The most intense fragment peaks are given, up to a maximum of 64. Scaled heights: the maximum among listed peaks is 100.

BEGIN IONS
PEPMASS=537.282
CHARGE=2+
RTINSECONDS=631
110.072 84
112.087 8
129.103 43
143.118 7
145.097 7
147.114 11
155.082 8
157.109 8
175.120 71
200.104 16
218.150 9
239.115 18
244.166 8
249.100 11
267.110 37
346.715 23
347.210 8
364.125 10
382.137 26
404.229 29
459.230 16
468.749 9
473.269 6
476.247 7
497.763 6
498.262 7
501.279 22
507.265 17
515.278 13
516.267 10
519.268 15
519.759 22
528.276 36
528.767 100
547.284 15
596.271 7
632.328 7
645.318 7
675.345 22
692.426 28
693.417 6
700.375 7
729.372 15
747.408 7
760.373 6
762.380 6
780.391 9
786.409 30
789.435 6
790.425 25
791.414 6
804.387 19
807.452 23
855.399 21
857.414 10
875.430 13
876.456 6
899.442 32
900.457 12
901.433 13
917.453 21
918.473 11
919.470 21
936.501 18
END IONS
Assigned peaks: 175.12 = y1+ +R; 692.43 = y5+; 346.72 = y5++; 807.45 = y6+ +D; 404.23 = y6++; 936.50 = y7+ +E; 468.75 = y7++; 267.11 = b2+ +HE; 382.14 = b3+ +D; 596.27 = b5+ +TI; 899.44 = b7+ +FR; 157.11 = y1-H2O+; 789.44 = y6-H2O+; 790.43 = y6-NH3+; 919.47 = y7-NH3+; 249.10 = b2-H2O+; 364.13 = b3-H2O+; 239.12 = a2+; 528.28 = precursor-H2O++; 528.77 = precursor-NH3++; 110.07 = imm(H); 112.09 = imm(R-NH3)
Assignment: HEDTIFRR - 99%
Modifications: none | Elemental formula: C46H72N16O14 | Matched intensity: 54% | Cleavages seen: 5 of 7 | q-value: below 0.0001 | Protein's organism: Nitratidesulfovibrio vulgaris

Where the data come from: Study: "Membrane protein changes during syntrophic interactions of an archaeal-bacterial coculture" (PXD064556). The study's record names Nitratidesulfovibrio vulgaris str. Hildenborough and Methanococcus maripaludis S2. enzyme=trypsin. Instrument: Orbitrap Exploris 480, HCD.